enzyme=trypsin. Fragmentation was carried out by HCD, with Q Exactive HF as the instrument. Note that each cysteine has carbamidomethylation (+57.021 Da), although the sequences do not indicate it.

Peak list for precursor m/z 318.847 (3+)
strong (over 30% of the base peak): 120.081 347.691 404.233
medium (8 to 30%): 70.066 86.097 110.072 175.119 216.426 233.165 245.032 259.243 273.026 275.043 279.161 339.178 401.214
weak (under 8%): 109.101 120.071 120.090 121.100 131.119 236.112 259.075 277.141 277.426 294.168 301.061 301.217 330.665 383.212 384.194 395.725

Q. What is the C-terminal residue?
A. Arginine, written R.

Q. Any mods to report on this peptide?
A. None to report.

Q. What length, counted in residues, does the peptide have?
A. 7 residues in total.

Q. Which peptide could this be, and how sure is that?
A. FLHRPER
Confidence: 99%
Also possible: none

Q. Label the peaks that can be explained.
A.
- 120.081: F immonium
- 347.691: y5++
- 404.233: y6++
- 86.097: L/I immonium
- 401.214: y3
- 339.178: y5-NH3++
- 233.165: a2
- 175.119: y1
- 279.161: y4++
- 110.072: H immonium
- 70.066: P immonium
- 294.168: internal-HR

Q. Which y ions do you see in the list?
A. y1, y3, y4, y5 and y6.

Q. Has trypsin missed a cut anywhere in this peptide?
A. None.

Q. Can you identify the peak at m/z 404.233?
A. Identity of m/z 404.233: y6++ - the last 6 residues (LHRPER), charge 2+.

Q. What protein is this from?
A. Small ribosomal subunit protein uS4 (rpsD, D8E035), residues 177 to 183.